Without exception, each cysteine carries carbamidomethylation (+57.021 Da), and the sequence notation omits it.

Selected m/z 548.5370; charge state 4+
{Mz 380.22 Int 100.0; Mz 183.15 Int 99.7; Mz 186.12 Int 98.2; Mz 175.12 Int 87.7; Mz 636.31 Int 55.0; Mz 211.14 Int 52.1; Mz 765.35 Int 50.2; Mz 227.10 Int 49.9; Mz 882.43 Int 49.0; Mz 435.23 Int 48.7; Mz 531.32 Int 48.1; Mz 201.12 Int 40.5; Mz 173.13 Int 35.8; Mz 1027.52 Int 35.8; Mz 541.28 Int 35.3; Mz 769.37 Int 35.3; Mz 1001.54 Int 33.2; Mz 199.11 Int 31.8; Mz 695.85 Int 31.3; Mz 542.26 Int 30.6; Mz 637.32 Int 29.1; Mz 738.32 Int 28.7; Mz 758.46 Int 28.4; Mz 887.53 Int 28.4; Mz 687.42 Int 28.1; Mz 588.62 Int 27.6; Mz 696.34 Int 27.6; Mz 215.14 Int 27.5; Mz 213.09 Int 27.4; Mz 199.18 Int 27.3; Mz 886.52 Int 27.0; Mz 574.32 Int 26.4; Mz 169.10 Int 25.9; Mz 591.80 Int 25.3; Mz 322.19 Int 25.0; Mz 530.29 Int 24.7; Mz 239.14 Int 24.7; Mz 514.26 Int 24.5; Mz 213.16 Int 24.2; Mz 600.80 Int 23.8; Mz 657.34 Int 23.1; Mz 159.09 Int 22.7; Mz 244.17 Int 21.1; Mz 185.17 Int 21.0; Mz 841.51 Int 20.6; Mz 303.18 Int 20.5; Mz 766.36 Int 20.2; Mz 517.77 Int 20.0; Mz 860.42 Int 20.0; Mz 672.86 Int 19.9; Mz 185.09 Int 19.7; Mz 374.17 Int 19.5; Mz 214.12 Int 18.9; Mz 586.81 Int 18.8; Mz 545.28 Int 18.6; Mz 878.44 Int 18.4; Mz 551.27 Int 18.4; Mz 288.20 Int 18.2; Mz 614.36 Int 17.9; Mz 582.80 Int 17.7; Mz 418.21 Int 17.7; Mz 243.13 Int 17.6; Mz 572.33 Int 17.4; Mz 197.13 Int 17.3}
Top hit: RKDPELW[+31.9898]GSVLLESNPYR
ID confidence: very weak
Fragment matches: immonium W 159.09, y1 175.12, y6-H2O^2+ 374.17, y3-NH3 418.21, y3 435.23, b9-H2O^2+ 542.26, b9^2+ 551.27, b10-H2O^2+ 591.80, b10^2+ 600.80, y5 636.31, b11^2+ 657.34, y6 765.35, y7-H2O 860.42, y7 878.44

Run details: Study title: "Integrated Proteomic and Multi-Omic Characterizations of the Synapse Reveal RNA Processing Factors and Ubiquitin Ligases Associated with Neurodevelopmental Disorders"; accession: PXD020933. The study covers Homo sapiens and Mus musculus. Recorded for this sample: strain: hiPSC-derived induced neurons; material: induced neurons; time: 3 weeks; extract: postsynaptic density fraction. Protease for the digest: trypsin. Instrument: Q Exactive (fragmentation by HCD).